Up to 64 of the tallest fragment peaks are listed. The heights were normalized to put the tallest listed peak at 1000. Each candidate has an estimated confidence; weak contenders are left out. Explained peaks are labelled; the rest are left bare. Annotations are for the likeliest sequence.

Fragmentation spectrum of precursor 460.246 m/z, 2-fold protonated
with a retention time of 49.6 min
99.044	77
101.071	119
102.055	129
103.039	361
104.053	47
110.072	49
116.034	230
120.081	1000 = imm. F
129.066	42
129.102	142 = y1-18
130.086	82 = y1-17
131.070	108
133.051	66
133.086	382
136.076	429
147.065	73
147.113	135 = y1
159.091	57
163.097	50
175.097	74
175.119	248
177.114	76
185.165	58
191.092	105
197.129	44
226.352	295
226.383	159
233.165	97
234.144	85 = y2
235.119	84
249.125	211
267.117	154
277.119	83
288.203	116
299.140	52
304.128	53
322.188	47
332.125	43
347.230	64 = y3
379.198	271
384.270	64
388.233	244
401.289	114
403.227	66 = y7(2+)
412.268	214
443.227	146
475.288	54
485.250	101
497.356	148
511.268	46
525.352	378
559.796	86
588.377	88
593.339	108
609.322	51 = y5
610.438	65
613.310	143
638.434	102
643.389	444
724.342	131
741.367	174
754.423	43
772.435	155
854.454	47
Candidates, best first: {"NPVDFLSK": "85%"}
Molecular formula: C42H66N10O13
Calculated monoisotopic mass: 918.4811 Da
Bonds covered: 5 of 7
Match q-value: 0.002
Source protein: pre-rRNA 2'-O-ribose RNA methyltransferase FTSJ3 (FTSJ3, Q8IY81)
Protein's organism: Homo sapiens
Precursor neutral mass: 918.477 Da
Residues whose order the peaks leave open: P2-V3, D4-F5

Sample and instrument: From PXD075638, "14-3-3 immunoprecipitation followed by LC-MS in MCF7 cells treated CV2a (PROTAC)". Biological source: Homo sapiens. Experimental condition: strain: MCF7; material: cells; extract: pan-14-3-3 immunoprecipitation. Proteolysis was carried out with trypsin. The mass spectrometer used was Orbitrap Exploris 480, with HCD as the fragmentation method.